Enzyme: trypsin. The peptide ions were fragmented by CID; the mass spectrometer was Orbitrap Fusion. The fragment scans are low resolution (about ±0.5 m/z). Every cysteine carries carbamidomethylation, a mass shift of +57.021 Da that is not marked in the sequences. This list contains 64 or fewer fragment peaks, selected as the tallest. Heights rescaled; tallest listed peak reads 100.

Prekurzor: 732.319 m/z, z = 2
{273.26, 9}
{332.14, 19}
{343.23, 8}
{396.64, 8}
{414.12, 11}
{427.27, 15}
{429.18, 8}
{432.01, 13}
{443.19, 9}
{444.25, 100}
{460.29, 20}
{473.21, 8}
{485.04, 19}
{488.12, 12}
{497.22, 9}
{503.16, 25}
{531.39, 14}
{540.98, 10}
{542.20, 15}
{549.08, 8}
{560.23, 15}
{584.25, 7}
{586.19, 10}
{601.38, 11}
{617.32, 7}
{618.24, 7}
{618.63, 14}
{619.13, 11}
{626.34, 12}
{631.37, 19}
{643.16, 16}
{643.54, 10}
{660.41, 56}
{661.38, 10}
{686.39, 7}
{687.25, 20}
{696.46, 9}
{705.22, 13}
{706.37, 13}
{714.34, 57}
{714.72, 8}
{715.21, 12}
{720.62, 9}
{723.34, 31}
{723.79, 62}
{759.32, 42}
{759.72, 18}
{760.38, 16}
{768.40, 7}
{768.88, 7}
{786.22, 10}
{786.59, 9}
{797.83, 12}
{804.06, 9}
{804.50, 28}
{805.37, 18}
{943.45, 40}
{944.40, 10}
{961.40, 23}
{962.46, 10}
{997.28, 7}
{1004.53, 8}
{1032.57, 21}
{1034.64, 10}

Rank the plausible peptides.
SDGGDAW[+15.9949]VEAQGQK (probable)

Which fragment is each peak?
y3 332.14 | b5-H2O 414.12 | b5 432.01 | y4-NH3 443.19 | y4 460.29 | b6 503.16 | y5 531.39 | y12 2+ 631.37 | y6 660.41 | y6 isotope 661.38 | b7-H2O 687.25 | b7 705.22 | prec-H2O 2+ 723.79 | y7 759.32 | b8 804.50 | b8 isotope 805.37 | y8 961.40 | y8 isotope 962.46 | b10 1004.53 | y9 1032.57

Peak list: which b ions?
b5, b6, b7, b8 and b10.

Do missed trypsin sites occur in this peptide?
Zero missed sites.

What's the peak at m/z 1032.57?
The peak at m/z 1032.57 comes from y9, that is, the last 9 residues (AWVEAQGQK), charge 1+.